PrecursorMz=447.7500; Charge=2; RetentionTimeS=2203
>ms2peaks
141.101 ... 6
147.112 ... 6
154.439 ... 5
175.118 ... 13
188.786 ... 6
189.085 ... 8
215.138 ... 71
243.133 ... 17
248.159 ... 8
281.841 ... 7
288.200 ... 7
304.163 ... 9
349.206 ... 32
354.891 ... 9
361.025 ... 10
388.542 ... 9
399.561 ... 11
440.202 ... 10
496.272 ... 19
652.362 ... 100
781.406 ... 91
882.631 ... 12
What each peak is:
  147.112 y(1)+
  215.138 a(2)+
  243.133 b(2)+
  248.159 y(2)+
  304.163 int GVF
  349.206 y(3)+
  496.272 y(4)+
  652.362 y(6)+
  781.406 y(7)+
ID: IEGVFTTK
Probability correct: 99%
Mods: none | Chemical formula: C41H67N9O13 | Error: -0.4 ppm | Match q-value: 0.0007 | Order not fixed by the main ion series: G3-V4

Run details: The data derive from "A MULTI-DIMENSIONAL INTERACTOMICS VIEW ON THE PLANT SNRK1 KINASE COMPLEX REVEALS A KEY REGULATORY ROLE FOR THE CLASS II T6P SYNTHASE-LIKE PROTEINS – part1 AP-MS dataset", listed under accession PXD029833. Biological source: Arabidopsis thaliana. The proteins underwent trypsin digestion.